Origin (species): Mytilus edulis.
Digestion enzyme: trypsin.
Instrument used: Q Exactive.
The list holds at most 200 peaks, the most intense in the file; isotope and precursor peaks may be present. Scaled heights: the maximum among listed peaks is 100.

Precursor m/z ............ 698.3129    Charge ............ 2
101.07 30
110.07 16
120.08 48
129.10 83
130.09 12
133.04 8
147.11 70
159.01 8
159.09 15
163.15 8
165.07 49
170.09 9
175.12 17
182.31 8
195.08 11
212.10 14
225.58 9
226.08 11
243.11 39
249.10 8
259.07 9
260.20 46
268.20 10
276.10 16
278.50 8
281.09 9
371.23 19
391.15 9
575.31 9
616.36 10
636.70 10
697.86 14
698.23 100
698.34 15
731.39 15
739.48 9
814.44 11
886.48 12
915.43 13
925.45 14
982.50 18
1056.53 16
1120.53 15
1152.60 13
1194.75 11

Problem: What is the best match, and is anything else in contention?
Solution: M(ox)QNQM(ox)DNLELK [confident]

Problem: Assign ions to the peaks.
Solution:
- y1 +K, 147.11
- y2 +L, 260.20
- y5 +NLE, 616.36
- y6 +D, 731.39
- y9 +NQM(ox), 1120.53
- b2 +M(ox)Q, 276.10
- y1-H2O, 129.10
- y1-NH3, 130.09
- y3-H2O, 371.23
- y9-CH4SO, 1056.53
- b2-CH4SO, 212.10
- b2-NH3, 259.07
- immonium Q, 101.07